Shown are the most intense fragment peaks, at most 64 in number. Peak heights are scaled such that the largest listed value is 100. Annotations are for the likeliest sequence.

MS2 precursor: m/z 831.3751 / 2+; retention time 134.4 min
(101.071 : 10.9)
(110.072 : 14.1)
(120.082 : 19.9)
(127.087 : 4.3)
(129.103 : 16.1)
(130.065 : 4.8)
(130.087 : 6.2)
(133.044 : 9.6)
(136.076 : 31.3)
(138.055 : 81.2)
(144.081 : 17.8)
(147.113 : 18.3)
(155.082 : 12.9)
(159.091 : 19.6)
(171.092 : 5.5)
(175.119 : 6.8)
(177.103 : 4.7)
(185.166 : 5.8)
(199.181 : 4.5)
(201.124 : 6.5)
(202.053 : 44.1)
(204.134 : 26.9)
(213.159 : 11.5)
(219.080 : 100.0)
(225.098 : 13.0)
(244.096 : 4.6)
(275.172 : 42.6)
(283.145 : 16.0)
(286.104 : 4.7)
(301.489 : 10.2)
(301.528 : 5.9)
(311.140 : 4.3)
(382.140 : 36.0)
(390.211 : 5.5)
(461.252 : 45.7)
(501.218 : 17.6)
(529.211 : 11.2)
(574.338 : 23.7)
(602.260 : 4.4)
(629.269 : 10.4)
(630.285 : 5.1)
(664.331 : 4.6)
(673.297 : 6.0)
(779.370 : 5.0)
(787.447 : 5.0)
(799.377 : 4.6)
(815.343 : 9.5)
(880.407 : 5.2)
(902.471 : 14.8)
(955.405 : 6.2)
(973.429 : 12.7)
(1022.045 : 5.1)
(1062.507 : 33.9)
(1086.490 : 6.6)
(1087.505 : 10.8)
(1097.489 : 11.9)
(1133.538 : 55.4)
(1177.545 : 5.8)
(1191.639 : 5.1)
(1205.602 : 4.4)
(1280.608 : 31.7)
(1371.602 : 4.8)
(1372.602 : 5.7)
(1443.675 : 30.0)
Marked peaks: 147.113 -> y1, 204.134 -> y2, 275.172 -> y3, 461.252 -> y4, 574.338 -> y5, 787.447 -> y7, 902.471 -> y8, 1062.507 -> y9, 1133.538 -> y10, 1280.608 -> y11, 1443.675 -> y12, 219.080 -> b2, 382.140 -> b3, 529.211 -> b4, 129.103 -> y1-H2O, 130.087 -> y1-NH3, 155.082 -> b2-CH4SO, 501.218 -> a4, 799.377 -> p-CH4SO++, 185.166 -> internal VL-CO, 213.159 -> internal VL, 283.145 -> internal YF-CO, 311.140 -> internal YF, 120.082 -> immonium F, 133.044 -> immonium C(cam), 136.076 -> immonium Y, 159.091 -> immonium W
Candidates:
1. AM(ox)YFAC(cam)DNVLWAGK | 99%
Mods: oxidation on M2 and carbamidomethylation on C6; Chemical formula: C75H108N18O21S2; Calculated monoisotopic mass: 1660.7378 Da; Matched intensity: 63%; Backbone bonds with an ion: 11 of 13; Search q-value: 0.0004; From protein: Peroxisomal biogenesis factor 11 beta (pex11b, Q0P453); Protein positions: 94-107; Measured neutral mass: 1660.736 Da

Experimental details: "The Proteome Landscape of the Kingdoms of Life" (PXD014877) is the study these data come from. The sample: organism: Gallus gallus; fraction: high-pH fraction 7. Enzyme: trypsin. Peptides were fragmented with HCD and the spectra were recorded on Q Exactive.